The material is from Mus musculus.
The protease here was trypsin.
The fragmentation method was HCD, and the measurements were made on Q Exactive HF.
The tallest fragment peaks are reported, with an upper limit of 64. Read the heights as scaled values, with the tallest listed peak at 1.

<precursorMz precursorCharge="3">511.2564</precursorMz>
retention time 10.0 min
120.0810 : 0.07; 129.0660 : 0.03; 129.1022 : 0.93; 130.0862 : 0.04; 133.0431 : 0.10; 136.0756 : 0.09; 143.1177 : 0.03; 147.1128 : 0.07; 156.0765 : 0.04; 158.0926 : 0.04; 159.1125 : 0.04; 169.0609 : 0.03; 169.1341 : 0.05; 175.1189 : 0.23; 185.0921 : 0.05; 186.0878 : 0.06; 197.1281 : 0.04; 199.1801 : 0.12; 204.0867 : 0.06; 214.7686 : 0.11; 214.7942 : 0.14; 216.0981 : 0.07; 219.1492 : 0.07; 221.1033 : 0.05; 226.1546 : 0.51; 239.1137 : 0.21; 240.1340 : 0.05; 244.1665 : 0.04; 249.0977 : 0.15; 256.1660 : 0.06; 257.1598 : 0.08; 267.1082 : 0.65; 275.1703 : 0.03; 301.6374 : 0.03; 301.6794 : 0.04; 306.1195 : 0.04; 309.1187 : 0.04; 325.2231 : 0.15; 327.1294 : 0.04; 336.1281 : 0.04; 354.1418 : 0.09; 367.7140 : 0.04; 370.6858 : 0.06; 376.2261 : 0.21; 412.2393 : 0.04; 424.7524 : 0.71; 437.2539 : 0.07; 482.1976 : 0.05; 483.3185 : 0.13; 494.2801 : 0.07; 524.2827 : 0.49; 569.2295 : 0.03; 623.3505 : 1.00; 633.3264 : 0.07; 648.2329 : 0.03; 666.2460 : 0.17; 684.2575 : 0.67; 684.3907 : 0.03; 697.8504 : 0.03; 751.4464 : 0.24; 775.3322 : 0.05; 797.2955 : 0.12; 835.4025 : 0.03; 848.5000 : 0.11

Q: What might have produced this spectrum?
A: HESQSDPKVSYVR (prob. 0.99)

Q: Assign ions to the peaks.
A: {"y1": 175.12, "y3": 437.25, "y4": 524.28, "y5": 623.35, "y6": 751.45, "y6²⁺": 376.23, "y7": 848.50, "y7²⁺": 424.75, "y11²⁺": 633.33, "y12²⁺": 697.85, "b2": 267.11, "b3": 354.14, "b4": 482.20, "b5": 569.23, "b6": 684.26, "y1-NH3": 158.09, "y2-NH3": 257.16, "y6-NH3²⁺": 367.71, "b2-H2O": 249.10, "b3-H2O": 336.13, "b6-H2O": 666.25, "a2": 239.11, "SQ internal": 216.10, "PK internal": 226.15, "PKV internal": 325.22, "immonium Y": 136.08}